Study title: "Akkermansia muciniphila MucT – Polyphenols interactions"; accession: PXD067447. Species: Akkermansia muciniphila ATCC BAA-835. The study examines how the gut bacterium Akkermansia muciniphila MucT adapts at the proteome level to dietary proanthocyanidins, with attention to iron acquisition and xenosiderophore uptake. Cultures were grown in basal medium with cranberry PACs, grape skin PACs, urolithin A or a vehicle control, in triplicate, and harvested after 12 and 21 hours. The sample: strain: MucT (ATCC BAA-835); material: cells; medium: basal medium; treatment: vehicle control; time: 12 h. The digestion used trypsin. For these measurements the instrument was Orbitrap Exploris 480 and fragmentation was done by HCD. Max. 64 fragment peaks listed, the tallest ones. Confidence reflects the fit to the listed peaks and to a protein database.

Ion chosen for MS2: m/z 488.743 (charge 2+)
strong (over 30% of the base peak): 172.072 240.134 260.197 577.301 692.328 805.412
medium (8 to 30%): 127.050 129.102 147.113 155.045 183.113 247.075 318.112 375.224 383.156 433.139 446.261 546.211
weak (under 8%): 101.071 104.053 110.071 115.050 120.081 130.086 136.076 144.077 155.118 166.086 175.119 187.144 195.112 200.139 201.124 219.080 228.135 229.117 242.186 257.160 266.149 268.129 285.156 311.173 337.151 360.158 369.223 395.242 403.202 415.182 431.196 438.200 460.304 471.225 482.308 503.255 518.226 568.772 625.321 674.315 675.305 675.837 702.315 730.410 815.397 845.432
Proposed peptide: GNIDMADLK - 99%
Chemical formula: C40H69N11O15S | Monoisotopic mass: 975.4695 Da | Share of listed intensity explained: 74% | Bond coverage: 7 of 8 | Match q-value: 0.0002 | Protein: Glycine dehydrogenase (decarboxylating) (gcvP, B2UNH4) | Location: 616-624 | Precursor neutral mass: 975.471 Da | Stretches of unproven order: G1-N2
Peak assignments: 692.328 [y6], 172.072 [b2], 577.301 [y5], 260.197 [y2], 805.412 [y7], 446.261 [y4], 155.045 [b2-17], 129.102 [y1-18], 318.112 [internal DMA], 433.139 [internal DMAD], 147.113 [y1], 375.224 [y3], 383.156 [b4-17], 247.075 [internal DM], 104.053 [imm(M)], 268.129 [b3-17], 200.139 [internal NI-28], 674.315 [y6-18], 219.080 [internal DM-28], 144.077 [a2], 130.086 [y1-17], 285.156 [b3], 257.160 [a3], 242.186 [y2-18], 229.117 [internal ID], 431.196 [internal IDMA], 201.124 [internal ID-28], 675.305 [y6-17], 360.158 [internal IDM], 228.135 [internal NI]